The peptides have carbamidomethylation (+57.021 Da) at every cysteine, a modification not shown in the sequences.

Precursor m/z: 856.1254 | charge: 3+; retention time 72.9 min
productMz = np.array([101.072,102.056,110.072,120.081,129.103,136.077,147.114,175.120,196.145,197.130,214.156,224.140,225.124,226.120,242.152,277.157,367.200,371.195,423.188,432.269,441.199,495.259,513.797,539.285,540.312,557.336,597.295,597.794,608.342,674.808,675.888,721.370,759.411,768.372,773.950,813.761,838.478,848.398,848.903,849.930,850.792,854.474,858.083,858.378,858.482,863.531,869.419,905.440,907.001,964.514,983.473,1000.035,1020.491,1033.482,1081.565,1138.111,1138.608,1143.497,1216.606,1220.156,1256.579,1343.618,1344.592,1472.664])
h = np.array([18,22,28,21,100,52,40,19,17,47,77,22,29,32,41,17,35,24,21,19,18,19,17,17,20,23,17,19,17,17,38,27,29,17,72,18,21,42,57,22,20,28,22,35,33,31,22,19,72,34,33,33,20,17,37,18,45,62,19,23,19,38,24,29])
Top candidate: KYLYADHEPVPQVYPLPQRPR [confident]
Modified residues: none; Share of listed intensity explained: 33%; Cleavages seen: 12 of 20; Species: Candida albicans; Residues the ladder does not order: K1-Y2, P9-V10, P11-Q12, P15-P20
Matched peaks:
y_15²⁺: 907.001
y_13²⁺: 773.950
Imm-Y: 136.077
y_19²⁺ M+1: 1138.608
y_11²⁺: 675.888
y_18²⁺: 1081.565
y_16²⁺: 964.514
y_17²⁺: 1000.035
y_7: 863.531
Imm-H: 110.072
b_12²⁺: 721.370
Imm-E: 102.056
y_14²⁺: 838.478
b_8: 1020.491
y_1: 175.120
y_7²⁺: 432.269
b_10: 1216.606
Imm-Q: 101.072
y_19²⁺: 1138.111
y_8²⁺: 513.797

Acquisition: This one is from Candida albicans. Experimental condition: material: isolated mitochondria; extract: FASP trypsin digest. Proteins were proteolysed with trypsin. Run on LTQ Orbitrap Elite, fragmented with HCD.